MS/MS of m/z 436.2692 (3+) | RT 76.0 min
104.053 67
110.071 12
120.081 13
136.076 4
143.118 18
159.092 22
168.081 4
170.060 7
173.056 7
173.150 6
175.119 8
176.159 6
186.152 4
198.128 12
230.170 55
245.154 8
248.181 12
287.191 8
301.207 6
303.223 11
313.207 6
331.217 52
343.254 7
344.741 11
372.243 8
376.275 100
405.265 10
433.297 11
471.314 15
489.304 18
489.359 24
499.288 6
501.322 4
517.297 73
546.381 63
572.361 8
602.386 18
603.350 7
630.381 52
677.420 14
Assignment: (tmt)-TWLMGLK(tmt), firm, 99%
Calculated monoisotopic mass: 1305.7885 Da; Precursor error: -2.1 ppm; Bonds covered: 6 of 6; Neutral mass: 1305.786 Da
Matched peaks:
104.053 67 imm(M)
110.071 12 ?
120.081 13 ?
136.076 4 ?
143.118 18 ?
159.092 22 imm(W)
168.081 4 ?
170.060 7 ?
173.056 7 ?
173.150 6 ?
175.119 8 ?
176.159 6 ?
186.152 4 ?
198.128 12 ?
230.170 55 cleaved tag
245.154 8 ?
248.181 12 ?
287.191 8 ?
301.207 6 ?
303.223 11 a1
313.207 6 ?
331.217 52 b1
343.254 7 ?
344.741 11 ?
372.243 8 ?
376.275 100 y1
405.265 10 ?
433.297 11 ?
471.314 15 ?
489.304 18 a2
489.359 24 y2
499.288 6 b2-H2O
501.322 4 ?
517.297 73 b2
546.381 63 y3
572.361 8 ?
602.386 18 a3
603.350 7 ?
630.381 52 b3
677.420 14 y4

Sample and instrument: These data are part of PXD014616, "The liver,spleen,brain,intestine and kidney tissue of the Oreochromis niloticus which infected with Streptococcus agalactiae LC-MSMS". Organism: Oreochromis niloticus niloticus. Sample details: fraction: 10. Digestion of the proteins employed trypsin. The instrument was Q Exactive, and the fragmentation method was HCD.